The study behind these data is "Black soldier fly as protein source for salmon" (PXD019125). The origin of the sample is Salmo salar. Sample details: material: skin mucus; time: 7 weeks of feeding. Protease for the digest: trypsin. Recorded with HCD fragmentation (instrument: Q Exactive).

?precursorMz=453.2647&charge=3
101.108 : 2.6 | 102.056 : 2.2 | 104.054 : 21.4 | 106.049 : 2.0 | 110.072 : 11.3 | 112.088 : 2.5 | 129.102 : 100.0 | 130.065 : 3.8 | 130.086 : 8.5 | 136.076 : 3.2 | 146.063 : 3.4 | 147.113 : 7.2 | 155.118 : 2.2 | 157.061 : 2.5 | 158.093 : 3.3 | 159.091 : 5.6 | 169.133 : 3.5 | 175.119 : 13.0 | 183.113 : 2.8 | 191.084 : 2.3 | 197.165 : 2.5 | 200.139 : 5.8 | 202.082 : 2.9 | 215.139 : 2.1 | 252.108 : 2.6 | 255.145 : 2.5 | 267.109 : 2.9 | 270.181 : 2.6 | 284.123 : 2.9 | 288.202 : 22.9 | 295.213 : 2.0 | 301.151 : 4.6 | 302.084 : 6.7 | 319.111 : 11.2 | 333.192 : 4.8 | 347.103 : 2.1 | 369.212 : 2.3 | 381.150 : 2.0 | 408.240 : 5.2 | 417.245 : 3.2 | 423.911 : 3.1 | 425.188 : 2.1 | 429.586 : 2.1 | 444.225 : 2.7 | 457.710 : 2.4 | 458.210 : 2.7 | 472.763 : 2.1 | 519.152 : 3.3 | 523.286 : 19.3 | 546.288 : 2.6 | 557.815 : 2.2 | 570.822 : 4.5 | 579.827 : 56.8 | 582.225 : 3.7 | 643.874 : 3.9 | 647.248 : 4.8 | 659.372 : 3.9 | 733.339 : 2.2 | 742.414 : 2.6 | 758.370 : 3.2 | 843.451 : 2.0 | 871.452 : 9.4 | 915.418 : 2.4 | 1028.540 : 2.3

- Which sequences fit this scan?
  {"AKLTERLEELR": 0.99}

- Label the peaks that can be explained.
  y9²⁺ (579.827), y2 (288.202), y8²⁺ (523.286), y1 (175.119), b2 (200.139), y6²⁺ (408.240), y9-H2O²⁺ (570.822), y10²⁺ (643.874), y5 (659.372), y1-NH3 (158.093), y3 (417.245), b2-NH3 (183.113), y4 (546.288), imm(K) (101.108), imm(R-NH3) (112.088), y8-NH3 (1028.540), imm(E) (102.056), y10³⁺ (429.586), y7²⁺ (472.763), b3-H2O (295.213)